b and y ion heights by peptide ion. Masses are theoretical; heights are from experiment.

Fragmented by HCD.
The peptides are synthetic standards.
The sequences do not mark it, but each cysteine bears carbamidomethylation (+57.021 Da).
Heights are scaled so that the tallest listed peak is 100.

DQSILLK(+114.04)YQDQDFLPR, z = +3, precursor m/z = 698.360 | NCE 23
175.119 7 y1
244.093 52 b2
272.172 25 y2
331.125 8 b3
385.256 8 y3
444.209 15 b4
532.324 14 y4
557.293 15 b5
591.283 17 y9^2
647.351 17 y5
670.377 22 b6
712.352 43 y10^2
768.894 50 y11^2
775.410 12 y6
825.436 83 y12^2
881.978 27 y13^2
890.437 26 y7
912.515 10 b7
925.494 100 y14^2
1181.559 14 y9

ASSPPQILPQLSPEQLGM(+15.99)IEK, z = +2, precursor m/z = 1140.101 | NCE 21
593.296 6 y5
681.357 35 b7
794.441 100 b8
1017.551 71 y18^2
1060.534 18 y9
1061.067 18 y19^2
1132.636 12 b11
1147.566 18 y10
1219.668 6 b12
1485.762 71 y13
1598.846 18 y14

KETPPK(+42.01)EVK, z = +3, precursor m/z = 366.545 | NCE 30
147.113 64 y1
246.181 42 y2
258.145 25 b2
321.695 8 y5^2
359.193 99 b3
370.221 17 y6^2
375.224 24 y3
456.245 19 b4
545.329 82 y4
553.298 8 b5
642.382 100 y5
739.435 2 y6

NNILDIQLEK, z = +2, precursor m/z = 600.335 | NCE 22
147.113 4 y1
229.093 64 b2
276.155 4 y2
342.177 53 b3
389.239 5 y3
455.261 7 b4
486.292 3 y8^2
517.298 9 y4
543.314 3 y9^2
570.288 3 b5
630.382 10 y5
683.372 2 b6
745.409 41 y6
858.493 100 y7
924.515 1 b8
971.577 38 y8
1053.557 1 b9

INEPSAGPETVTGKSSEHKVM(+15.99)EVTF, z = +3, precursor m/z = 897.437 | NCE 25
166.086 2 y1
228.134 33 b2
267.134 7 y2
357.177 35 b3
612.299 3 b6
669.320 2 b7
869.444 3 y7
1011.496 10 y18^2
1040.007 27 y19^2
1075.525 6 y20^2
1119.041 9 y21^2
1167.568 100 y22^2
1212.589 4 b23^2
1232.089 15 y23^2
1289.110 4 y24^2

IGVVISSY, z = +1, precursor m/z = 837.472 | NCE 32
171.113 10 b2
182.081 9 y1
269.113 17 y2
270.181 100 b3
356.145 12 y3
369.250 92 b4
469.229 4 y4
482.334 13 b5
569.366 4 b6

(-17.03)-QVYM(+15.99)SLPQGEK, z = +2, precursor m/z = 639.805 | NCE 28
147.113 6 y1
211.108 1 b2
276.155 2 y2
333.177 15 y3
374.171 30 b3
453.223 8 y8^2
461.235 3 y4
521.206 23 b4
534.755 20 y9^2
558.288 100 y5
608.238 6 b5
671.372 13 y6
758.404 48 y7
905.440 10 y8
1068.503 1 y9